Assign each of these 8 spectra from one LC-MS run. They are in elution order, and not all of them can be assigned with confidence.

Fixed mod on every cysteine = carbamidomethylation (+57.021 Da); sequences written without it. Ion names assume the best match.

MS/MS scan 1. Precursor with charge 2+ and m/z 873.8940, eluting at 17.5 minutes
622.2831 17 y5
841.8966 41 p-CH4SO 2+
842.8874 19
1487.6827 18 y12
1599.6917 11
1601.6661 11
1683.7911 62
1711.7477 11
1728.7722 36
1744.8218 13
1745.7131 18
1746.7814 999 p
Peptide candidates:
- MQQKEDDHLAQM(ox)Q(deam)K (very weak)
- MQQKEDDHLAQ(deam)M(ox)QK (very weak)

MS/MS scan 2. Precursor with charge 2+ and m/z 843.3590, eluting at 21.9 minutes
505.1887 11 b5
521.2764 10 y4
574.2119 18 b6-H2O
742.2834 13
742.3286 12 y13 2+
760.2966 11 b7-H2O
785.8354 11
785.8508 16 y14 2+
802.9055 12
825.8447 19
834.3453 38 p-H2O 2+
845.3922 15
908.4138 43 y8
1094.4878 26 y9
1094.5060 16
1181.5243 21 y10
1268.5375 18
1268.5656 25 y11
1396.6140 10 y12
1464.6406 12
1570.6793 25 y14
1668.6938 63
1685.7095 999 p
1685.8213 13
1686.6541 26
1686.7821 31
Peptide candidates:
- N(deam)SSQSSWGTNDDMKK (very strong)
Modifications: deamidation on N1; Elemental formula: C67H104N20O29S; Calculated monoisotopic mass: 1684.6999 Da; Residues whose order the peaks leave open: G8-D11, D12-K15

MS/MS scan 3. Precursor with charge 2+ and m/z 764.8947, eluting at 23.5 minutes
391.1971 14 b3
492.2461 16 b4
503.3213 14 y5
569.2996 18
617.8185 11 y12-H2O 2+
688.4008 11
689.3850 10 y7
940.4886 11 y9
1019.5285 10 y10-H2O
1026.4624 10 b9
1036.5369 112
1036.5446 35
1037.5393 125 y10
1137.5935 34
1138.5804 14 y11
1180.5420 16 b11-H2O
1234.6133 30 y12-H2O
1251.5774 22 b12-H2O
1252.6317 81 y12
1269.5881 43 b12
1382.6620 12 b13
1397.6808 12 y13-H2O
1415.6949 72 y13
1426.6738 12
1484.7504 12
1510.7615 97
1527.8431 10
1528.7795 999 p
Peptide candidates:
- IYNTPNHAN(deam)ATAIK (weak)
- IYNTPN(deam)HANATAIK (weak)

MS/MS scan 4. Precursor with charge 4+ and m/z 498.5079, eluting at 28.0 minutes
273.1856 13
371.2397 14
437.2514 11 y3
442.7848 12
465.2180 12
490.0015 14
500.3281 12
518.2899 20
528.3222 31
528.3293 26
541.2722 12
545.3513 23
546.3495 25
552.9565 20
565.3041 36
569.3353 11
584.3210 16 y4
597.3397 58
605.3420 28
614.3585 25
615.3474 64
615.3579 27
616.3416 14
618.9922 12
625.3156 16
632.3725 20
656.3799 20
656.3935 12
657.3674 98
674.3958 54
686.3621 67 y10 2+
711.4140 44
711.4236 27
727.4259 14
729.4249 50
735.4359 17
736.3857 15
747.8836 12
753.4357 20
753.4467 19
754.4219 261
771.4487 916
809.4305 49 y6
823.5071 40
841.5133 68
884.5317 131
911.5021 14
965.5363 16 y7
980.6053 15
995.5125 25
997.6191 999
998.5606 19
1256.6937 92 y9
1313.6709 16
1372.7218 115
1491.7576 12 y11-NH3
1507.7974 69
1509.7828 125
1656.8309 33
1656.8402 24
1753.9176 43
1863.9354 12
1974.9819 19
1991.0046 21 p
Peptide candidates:
- HTPFHN(deam)KYRPQFYVR (moderate)

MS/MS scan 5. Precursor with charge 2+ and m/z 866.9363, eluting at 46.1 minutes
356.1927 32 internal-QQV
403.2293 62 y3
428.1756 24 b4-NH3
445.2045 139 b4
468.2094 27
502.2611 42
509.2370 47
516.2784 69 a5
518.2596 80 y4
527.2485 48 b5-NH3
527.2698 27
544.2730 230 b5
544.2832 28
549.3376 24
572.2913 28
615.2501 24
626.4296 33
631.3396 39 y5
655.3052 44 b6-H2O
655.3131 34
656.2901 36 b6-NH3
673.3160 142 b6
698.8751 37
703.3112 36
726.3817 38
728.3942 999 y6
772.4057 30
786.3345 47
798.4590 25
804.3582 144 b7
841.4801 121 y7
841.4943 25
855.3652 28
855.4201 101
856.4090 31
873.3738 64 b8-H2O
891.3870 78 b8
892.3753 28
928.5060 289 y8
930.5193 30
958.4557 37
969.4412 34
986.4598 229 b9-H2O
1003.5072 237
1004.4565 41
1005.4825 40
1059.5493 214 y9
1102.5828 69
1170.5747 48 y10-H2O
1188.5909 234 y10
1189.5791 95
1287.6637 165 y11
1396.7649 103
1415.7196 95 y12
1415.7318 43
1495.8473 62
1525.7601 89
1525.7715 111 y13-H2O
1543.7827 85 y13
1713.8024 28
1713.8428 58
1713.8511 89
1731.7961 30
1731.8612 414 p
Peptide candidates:
- TSQQVEMSIPIN(deam)DLR with an M+1 precursor (strong)
Modifications: deamidation on N12; Elemental formula: C72H122N20O27S; Calculated monoisotopic mass: 1730.8509 Da; Residues whose order the peaks leave open: T1-S2, D13-R15

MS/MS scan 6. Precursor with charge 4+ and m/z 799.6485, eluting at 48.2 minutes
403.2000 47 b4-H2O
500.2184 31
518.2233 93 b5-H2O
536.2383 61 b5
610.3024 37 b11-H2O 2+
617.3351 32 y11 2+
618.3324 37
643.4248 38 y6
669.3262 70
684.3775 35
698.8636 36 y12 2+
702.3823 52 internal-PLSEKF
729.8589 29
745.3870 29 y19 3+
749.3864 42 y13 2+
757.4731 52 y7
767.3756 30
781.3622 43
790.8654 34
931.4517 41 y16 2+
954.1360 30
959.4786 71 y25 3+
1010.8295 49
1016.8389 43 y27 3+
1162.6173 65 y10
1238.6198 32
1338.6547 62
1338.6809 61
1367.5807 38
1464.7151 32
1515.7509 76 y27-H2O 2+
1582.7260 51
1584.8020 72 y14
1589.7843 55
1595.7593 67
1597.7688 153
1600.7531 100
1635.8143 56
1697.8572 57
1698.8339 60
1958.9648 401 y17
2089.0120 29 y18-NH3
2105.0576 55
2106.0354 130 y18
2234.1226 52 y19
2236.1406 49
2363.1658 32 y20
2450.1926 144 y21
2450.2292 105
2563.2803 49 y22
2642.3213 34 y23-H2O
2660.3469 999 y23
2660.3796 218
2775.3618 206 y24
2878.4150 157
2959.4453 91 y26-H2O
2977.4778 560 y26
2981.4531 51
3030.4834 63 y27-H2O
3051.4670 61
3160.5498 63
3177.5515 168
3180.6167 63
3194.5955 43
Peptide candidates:
- FATTDPLSEKFPYNSTYAFQ(deam)ENKLGLGR (strong)
Modifications: deamidation on Q20; Elemental formula: C146H215N35O46; Calculated monoisotopic mass: 3194.5560 Da; Residues whose order the peaks leave open: Y13-N14, F19-E21, K23-R28

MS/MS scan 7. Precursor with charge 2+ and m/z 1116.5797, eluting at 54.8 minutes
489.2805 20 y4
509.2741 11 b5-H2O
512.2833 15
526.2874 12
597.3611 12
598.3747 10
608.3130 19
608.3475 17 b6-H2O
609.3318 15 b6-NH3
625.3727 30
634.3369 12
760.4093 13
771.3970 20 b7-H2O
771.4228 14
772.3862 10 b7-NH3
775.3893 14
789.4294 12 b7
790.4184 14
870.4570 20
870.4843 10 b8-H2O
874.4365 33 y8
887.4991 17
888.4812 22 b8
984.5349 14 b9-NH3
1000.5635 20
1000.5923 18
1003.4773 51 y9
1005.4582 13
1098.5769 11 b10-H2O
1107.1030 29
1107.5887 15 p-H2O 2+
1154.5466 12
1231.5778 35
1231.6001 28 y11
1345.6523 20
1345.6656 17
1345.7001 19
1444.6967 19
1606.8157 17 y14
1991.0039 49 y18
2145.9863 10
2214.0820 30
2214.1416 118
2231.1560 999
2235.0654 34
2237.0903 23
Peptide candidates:
- QLIN(deam)GVYVIDIEDNGVSVQR (strong)
Modifications: deamidation on N4; Elemental formula: C97H158N26O34; Calculated monoisotopic mass: 2231.1434 Da; Residues whose order the peaks leave open: Q1-L2, I3-V6, D10-I11, D13-V16, S17-R20

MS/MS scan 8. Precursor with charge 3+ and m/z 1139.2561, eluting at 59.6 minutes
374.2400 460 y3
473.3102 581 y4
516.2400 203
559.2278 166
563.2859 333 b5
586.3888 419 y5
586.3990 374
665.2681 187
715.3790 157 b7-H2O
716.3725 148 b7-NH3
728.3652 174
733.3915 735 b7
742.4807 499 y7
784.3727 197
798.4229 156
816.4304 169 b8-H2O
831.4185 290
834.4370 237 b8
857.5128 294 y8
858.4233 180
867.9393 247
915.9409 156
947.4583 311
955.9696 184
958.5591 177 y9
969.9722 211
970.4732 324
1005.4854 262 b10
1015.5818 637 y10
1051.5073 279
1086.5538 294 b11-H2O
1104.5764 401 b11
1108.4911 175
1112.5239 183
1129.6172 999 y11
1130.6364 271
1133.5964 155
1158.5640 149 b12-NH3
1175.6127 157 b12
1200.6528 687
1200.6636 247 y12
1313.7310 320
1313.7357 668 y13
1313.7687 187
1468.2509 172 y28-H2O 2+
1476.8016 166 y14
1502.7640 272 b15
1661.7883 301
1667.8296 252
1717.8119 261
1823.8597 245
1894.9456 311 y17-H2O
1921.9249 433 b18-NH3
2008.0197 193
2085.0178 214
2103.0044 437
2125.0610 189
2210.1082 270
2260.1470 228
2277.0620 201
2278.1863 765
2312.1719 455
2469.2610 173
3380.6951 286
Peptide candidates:
- VFSQTGLTNGVAVNNCYLYLANGTDGVIVLNK with an M+1 precursor (strong)
Modifications: only the fixed ones; Elemental formula: C151H240N40O48S; Calculated monoisotopic mass: 3413.7289 Da; Residues whose order the peaks leave open: V1-T5, G6-L7, N9-G10, V13-N15, C16-L18, G26-V27, L30-K32

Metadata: The sample was taken from Chryseobacterium nematophagum. Recorded for this sample: material: culture supernatant (secreted proteins); genotype: wild type; time: overnight culture; extract: TCA precipitation. For digestion, trypsin was used. What were the spectra measured on? timsTOF HT.